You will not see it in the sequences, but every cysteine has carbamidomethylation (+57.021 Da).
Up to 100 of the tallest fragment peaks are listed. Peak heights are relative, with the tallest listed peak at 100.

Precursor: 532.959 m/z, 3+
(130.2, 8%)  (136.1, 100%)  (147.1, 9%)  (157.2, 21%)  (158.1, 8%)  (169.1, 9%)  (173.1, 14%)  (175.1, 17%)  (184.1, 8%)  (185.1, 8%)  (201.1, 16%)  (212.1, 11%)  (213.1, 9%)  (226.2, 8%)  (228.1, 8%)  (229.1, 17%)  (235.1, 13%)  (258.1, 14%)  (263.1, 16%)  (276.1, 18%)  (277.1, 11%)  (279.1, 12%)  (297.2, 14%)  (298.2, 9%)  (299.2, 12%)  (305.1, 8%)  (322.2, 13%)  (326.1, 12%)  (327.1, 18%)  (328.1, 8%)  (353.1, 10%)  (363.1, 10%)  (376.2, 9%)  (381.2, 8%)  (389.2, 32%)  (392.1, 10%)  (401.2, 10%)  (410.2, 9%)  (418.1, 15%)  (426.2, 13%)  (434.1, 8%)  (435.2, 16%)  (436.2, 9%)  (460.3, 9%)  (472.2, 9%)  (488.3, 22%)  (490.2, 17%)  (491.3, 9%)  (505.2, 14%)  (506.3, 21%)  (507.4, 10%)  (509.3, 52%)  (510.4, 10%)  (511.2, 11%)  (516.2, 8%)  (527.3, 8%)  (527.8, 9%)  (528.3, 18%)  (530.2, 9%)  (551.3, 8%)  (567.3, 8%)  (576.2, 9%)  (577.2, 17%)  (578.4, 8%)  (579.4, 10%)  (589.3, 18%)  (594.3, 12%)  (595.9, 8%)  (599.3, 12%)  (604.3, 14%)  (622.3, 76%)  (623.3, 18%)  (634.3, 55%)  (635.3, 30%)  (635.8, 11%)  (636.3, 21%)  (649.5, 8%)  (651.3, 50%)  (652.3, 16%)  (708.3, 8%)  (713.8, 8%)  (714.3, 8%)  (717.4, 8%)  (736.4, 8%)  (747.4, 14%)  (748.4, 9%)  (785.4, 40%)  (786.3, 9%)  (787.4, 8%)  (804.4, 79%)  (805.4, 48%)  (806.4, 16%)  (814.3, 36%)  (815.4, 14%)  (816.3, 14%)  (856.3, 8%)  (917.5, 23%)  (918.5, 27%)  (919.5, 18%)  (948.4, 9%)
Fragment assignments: 175.1 -> y(1)+ +R | 322.2 -> y(2)+ +F | 435.2 -> y(3)+ +L | 506.3 -> y(4)+ +A | 577.2 -> y(5)+ +A | 634.3 -> y(6)+ +G | 747.4 -> y(7)+ +L | 804.4 -> y(8)+ +G | 917.5 -> y(9)+ +L | 527.8 -> y(10)++ +H | 229.1 -> b(2)+ +NN | 328.1 -> b(3)+ +V | 305.1 -> y(2)-NH3+ | 488.3 -> y(4)-H2O+ | 212.1 -> b(2)-NH3+ | 748.4 -> y(7)+ 13C | 805.4 -> y(8)+ 13C
Best hit: NNVNTHLGLGAALFR - 0.99
Calculated mass: 1595.8532 Da
Bond coverage: 12 of 14
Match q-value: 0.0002
Source protein: Tetratricopeptide TPR_2 (Tery_3796, Q10Y32)
Position in protein: 162-176
Organism: Trichodesmium erythraeum
Neutral mass: 1595.855 Da
Order not shown by the fragments: N4-T5

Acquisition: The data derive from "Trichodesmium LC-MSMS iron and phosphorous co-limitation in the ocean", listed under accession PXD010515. The sample was obtained from Trichodesmium erythraeum IMS101. Conditions of this sample: strain: IMS101. enzyme=trypsin. Tandem mass spectra were obtained on Orbitrap Fusion. Low-resolution MS/MS; allow 0.5 m/z on fragment masses.